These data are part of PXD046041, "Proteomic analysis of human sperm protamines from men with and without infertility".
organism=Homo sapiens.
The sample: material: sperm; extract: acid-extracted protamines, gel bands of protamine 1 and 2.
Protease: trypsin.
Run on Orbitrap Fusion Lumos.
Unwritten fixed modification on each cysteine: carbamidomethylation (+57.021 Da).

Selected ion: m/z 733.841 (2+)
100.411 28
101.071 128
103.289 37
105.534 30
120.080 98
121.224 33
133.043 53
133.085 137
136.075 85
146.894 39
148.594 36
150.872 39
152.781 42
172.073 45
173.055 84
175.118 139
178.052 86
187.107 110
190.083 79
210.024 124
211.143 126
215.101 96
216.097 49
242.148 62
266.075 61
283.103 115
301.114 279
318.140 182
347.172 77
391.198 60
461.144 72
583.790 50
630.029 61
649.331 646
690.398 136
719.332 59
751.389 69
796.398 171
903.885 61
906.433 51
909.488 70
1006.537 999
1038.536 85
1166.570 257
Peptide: DGQCPLFPFTER - 0.99
Modified residues: only the fixed ones | Chemical formula: C65H95N17O20S | Intensity explained: 61% | Bonds covered: 7 of 11 | Order not fixed by the main ion series: D1-G2, P8-E11
Peak identities: 101.071 [immonium Q], 120.080 [immonium F], 133.043 [immonium C(cam)], 173.055 [b2], 175.118 [y1], 211.143 [PL internal], 283.103 [b3-H2O], 301.114 [b3], 461.144 [b4], 583.790 [y9 2+], 649.331 [y5], 796.398 [y6], 909.488 [y7], 1006.537 [y8], 1166.570 [y9]